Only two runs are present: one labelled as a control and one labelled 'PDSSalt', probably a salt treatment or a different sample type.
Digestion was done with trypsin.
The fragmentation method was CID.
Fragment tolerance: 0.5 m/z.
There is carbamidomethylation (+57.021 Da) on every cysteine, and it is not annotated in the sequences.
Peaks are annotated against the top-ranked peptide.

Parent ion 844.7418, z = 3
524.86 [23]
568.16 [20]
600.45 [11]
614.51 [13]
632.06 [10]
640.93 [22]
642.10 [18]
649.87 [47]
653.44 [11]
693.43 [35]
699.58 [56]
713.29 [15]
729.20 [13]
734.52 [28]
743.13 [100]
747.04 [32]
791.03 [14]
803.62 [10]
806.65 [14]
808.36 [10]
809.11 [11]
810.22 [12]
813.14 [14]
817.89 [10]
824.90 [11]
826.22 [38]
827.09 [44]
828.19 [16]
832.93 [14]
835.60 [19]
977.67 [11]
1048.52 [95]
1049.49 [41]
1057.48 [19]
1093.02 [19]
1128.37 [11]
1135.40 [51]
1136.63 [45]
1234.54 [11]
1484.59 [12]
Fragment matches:
- 1048.52: y11
- 524.86: y11^2
- 1135.40: y12
- 568.16: y12^2
- 1234.54: y13
- 653.44: y14^2
- 614.51: b13^2
- 649.87: b14^2
- 699.58: b15^2
- 1484.59: b16
- 743.13: b16^2
- 977.67: b21^2
- 1093.02: b23^2
- 640.93: b14-H2O^2
- 1057.48: b11 or b22^2
- 1049.49: y11 iso1
Likeliest peptide: STLAGHGGYVNAVAVSPDGSLCASGGK [90%]
Modifications: only the fixed ones | Molecular formula: C106H170N32O38S | Calculated monoisotopic mass: 2531.2075 Da | Matched intensity: 55% | Residues the ladder does not order: S1-V13, P17-L21, C22-A23, S24-K27